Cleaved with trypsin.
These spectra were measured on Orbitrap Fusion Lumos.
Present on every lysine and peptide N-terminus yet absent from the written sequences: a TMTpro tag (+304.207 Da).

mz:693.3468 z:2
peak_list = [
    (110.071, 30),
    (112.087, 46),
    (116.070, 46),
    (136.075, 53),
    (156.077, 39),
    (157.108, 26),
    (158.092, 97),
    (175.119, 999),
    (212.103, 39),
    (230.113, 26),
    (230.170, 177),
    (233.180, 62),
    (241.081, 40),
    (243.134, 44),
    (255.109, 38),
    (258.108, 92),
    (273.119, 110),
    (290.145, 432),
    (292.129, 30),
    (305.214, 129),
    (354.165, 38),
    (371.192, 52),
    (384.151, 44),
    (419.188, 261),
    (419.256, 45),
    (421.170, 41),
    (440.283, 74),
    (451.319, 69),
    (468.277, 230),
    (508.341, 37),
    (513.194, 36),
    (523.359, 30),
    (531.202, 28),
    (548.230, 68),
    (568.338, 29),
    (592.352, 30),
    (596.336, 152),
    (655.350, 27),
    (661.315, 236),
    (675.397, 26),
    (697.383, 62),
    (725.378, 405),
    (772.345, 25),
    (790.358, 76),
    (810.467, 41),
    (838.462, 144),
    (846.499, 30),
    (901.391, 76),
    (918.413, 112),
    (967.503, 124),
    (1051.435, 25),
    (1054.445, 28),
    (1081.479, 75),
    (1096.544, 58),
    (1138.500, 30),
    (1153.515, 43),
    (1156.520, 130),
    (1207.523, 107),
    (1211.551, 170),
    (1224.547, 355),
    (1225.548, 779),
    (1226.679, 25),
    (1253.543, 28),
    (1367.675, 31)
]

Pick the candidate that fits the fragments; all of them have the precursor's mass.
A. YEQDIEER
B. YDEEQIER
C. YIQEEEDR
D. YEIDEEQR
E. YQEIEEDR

E, i.e. YQEIEEDR.

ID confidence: 99%
Marked peaks: y1 at 175.119, y2 at 290.145, y3 at 419.188, y4 at 548.230, y5 at 661.315, y6 at 790.358, y7 at 918.413, b1 at 468.277, b2 at 596.336, b3 at 725.378, b4 at 838.462, b5 at 967.503, b6 at 1096.544, y1-H2O at 157.108, y1-NH3 at 158.092, y2-NH3 at 273.119, y4-NH3 at 531.202, y6-H2O at 772.345, y7-NH3 at 901.391, a1 at 440.283, a2 at 568.338, a3 at 697.383, a4 at 810.467, internal-QE-CO at 230.113, internal-EI at 243.134, internal-QE at 258.108, internal-QEI at 371.192, Imm-R-NH3 at 112.087, Imm-Y at 136.075, whole tag at 305.214